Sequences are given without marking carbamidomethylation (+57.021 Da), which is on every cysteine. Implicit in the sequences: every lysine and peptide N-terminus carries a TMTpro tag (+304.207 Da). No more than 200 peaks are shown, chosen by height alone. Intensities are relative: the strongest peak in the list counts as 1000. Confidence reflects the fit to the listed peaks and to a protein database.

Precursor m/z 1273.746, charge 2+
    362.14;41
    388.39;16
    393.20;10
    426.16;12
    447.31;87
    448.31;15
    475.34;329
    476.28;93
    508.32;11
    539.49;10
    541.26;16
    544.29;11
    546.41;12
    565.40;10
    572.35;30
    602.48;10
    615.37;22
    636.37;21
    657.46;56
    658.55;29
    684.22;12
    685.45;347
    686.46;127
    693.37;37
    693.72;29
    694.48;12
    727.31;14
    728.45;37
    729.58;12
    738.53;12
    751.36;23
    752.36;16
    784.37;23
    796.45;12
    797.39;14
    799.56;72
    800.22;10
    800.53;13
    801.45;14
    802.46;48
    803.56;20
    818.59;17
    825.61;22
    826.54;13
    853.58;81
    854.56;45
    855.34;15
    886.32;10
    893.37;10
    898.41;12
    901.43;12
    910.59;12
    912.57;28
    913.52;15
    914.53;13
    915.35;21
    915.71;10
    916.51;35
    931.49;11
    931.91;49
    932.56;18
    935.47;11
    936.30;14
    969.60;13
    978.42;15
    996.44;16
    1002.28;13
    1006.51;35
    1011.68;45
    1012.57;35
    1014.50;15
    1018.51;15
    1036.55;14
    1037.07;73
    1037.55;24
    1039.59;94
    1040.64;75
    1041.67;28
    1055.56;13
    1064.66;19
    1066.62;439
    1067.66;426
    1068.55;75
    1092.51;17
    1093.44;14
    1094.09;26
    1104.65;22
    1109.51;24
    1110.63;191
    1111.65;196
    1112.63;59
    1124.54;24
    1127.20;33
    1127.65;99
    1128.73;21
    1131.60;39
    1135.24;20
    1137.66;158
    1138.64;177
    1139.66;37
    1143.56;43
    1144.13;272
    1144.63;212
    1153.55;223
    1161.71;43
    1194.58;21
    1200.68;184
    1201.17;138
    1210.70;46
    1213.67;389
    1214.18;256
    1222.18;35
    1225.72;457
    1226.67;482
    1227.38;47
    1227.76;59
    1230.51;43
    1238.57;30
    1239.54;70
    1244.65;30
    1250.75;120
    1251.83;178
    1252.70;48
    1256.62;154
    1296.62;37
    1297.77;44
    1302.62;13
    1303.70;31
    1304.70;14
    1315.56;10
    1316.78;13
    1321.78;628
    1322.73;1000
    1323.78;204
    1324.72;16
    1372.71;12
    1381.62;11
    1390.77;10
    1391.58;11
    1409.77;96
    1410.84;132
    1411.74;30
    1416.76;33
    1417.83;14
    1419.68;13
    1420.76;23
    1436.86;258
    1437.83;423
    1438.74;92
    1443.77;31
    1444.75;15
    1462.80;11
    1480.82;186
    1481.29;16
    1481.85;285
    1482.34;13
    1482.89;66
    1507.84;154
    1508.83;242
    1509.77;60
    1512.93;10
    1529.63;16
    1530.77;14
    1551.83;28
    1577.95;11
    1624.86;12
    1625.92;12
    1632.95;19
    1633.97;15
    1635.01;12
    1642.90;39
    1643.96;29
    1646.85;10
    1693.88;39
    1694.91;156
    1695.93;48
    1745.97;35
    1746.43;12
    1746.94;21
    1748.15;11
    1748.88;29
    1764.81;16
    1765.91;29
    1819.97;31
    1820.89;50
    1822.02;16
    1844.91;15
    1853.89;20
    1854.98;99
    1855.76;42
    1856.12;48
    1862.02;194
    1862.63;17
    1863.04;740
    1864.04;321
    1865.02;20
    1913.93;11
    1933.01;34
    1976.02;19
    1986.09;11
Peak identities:
| m/z | ion |
|---|---|
| 615.37 | y6+ |
| 728.45 | y7+ +L |
| 799.56 | y8+ +A |
| 912.57 | y9+ +I |
| 1066.62 | y11+ +PG |
| 1137.66 | y12+ +A |
| 1250.75 | y13+ +L |
| 1321.78 | y14+ +A |
| 1436.86 | y15+ +D |
| 1507.84 | y16+ +A |
| 1693.88 | y17+ +W |
| 1862.02 | y19+ +PA |
| 362.14 | b1+ +G |
| 475.34 | b2+ +I |
| 572.35 | b3+ +P |
| 685.45 | b4+ +L |
| 853.58 | b6+ +PA |
| 1039.59 | b7+ +W |
| 1110.63 | b8+ +A |
| 1225.72 | b9+ +D |
| 1296.62 | b10+ +A |
| 1409.77 | b11+ +L |
| 1480.82 | b12+ +A |
| 447.31 | a2+ |
| 657.46 | a4+ |
| 825.61 | a6+ |
| 1011.68 | a7+ |
| 476.28 | b2+ 13C |
| 686.46 | b4+ 13C |
| 729.58 | y7+ 13C |
| 854.56 | b6+ 13C |
| 913.52 | y9+ 13C |
| 1040.64 | b7+ 13C |
ID: GIPLPAWADALAPGIALAQAIGR, probability 0.99
Modifications: only the fixed ones
Bonds covered: 15 of 22
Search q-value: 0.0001
Taxon: Streptomyces formicae
Precursor neutral mass: 2545.477 Da
Residues whose order the peaks leave open: P5-A6, P13-G14, A18-R23

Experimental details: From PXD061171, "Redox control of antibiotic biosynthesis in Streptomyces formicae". The sample was sourced from Streptomyces formicae. The sample: material: whole-cell biomass; medium: SFM agar; time: 5 days growth. Proteins were subjected to digestion with trypsin. Fragmentation by CID; spectra measured on Orbitrap Eclipse. Expect fragment mass errors of up to 0.5 m/z.